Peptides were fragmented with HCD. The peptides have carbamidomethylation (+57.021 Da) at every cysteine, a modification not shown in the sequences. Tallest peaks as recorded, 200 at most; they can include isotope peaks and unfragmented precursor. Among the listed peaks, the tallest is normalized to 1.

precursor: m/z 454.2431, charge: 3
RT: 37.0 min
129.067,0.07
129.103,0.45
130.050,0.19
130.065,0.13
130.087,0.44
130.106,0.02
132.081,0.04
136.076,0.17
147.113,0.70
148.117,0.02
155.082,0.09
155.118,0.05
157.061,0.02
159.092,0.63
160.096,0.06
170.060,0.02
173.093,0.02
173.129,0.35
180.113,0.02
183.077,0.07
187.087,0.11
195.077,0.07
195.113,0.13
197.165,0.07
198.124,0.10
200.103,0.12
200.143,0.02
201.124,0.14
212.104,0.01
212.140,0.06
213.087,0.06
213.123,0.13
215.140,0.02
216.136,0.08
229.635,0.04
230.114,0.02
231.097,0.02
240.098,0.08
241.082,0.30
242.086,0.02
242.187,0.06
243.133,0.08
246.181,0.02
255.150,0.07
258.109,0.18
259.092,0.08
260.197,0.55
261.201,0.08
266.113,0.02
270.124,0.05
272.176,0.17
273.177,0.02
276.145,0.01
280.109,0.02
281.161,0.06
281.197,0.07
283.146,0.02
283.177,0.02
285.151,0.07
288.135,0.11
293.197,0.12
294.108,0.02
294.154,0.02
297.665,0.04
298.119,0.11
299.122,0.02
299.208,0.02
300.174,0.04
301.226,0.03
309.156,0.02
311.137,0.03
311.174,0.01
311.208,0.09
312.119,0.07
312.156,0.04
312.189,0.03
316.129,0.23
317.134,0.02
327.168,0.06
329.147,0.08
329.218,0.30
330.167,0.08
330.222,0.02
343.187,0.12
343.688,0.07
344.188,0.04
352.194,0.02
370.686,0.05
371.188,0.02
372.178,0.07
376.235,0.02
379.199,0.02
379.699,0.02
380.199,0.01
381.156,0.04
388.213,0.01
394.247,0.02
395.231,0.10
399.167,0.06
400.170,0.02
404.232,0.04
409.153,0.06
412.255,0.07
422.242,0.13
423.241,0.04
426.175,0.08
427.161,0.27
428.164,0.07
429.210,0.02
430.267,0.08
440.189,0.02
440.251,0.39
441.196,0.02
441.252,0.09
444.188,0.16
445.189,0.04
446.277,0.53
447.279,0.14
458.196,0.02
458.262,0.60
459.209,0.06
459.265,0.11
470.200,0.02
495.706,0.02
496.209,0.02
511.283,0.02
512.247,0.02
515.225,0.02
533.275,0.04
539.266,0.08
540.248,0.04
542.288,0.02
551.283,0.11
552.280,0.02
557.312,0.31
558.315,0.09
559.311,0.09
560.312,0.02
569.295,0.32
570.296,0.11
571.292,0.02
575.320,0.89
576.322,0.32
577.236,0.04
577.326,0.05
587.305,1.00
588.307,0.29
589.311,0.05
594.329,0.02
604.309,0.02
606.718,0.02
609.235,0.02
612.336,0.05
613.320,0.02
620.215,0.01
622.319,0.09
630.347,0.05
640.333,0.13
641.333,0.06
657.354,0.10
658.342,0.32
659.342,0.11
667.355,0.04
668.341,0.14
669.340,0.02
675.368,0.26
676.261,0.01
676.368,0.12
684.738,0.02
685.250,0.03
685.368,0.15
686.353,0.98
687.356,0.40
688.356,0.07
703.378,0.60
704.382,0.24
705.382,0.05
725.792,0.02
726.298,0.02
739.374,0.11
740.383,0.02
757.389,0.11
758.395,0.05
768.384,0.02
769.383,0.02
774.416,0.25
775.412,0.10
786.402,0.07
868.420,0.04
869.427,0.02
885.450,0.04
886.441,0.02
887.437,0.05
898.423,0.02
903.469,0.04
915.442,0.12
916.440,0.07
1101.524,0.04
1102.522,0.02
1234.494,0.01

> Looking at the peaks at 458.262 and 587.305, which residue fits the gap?
gap=129.043; residue=glutamate (E); residue mass=129.043

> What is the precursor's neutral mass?
1359.707 Da, the result of (m/z minus 1.00728) times 3.

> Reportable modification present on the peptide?
No reportable modification.

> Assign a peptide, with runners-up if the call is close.
KSLEEAQEWLK, almost certain

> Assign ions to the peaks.
147.113 (y1), 260.197 (y2), 446.277 (y3), 575.320 (y4), 703.378 (y5), 352.194 (y5^2), 774.416 (y6), 216.136 (b2), 329.218 (b3), 458.262 (b4), 229.635 (b4^2), 587.305 (b5), 294.154 (b5^2), 658.342 (b6), 786.402 (b7), 915.442 (b8), 1101.524 (b9), 129.103 (y1-H2O), 130.087 (y1-NH3), 242.187 (y2-H2O), 557.312 (y4-H2O), 685.368 (y5-H2O), 686.353 (y5-NH3), 343.187 (y5-H2O^2), 757.389 (y6-NH3), 379.199 (y6-NH3^2), 885.450 (y7-H2O), 198.124 (b2-H2O), 311.208 (b3-H2O), 312.189 (b3-NH3), 440.251 (b4-H2O), 569.295 (b5-H2O), 285.151 (b5-H2O^2), 640.333 (b6-H2O), 768.384 (b7-H2O), 898.423 (b8-NH3), 301.226 (a3), 430.267 (a4), 559.311 (a5), 630.347 (a6), 173.129 (internal SL-CO), 200.103 (internal AQ), 201.124 (internal SL), 215.140 (internal LE-CO), 230.114 (internal QE-CO), 231.097 (internal EE-CO), 240.098 (internal QE-H2O), 241.082 (internal EE-H2O), 243.133 (internal LE), 258.109 (internal QE), 259.092 (internal EE), 288.135 (internal EW-CO), 298.119 (internal EW-H2O), 311.137 (internal EAQ-H2O), 312.156 (internal SLE-H2O), 316.129 (internal EW), 329.147 (internal EAQ), 330.167 (internal SLE), 372.178 (internal LEE), 426.175 (internal QEW-H2O), 444.188 (internal QEW), 459.209 (internal SLEE), 515.225 (internal AQEW), 159.092 (imm(W)), 148.117 (y1+i), 160.096 (imm(W)+i), 242.086 (internal EE-H2O+i), 261.201 (y2+i), 299.122 (internal EW-H2O+i), 317.134 (internal EW+i), 330.222 (b3+i), 343.688 (y5-H2O^2+i), 344.188 (y5-H2O^2+2i), 379.699 (y6-NH3^2+i), 380.199 (y6-NH3^2+2i), 441.252 (b4-H2O+i), 445.189 (internal QEW+i), 447.279 (y3+i), 459.265 (b4+i), 558.315 (y4-H2O+i), 560.312 (a5+i), 570.296 (b5-H2O+i), 576.322 (y4+i), 577.326 (y4+2i), 588.307 (b5+i), 589.311 (b5+2i), 641.333 (b6-H2O+i), 659.342 (b6+i), 687.356 (y5-NH3+i), 688.356 (y5-NH3+2i), 704.382 (y5+i), 705.382 (y5+2i), 758.395 (y6-NH3+i), 769.383 (b7-H2O+i), 916.440 (b8+i), 1102.522 (b9+i)

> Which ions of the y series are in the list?
y1, y2, y3, y4, y5 and y6.

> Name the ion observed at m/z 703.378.
Peak at m/z 703.378, assigned y5: the last 5 residues (QEWLK), charge 1+.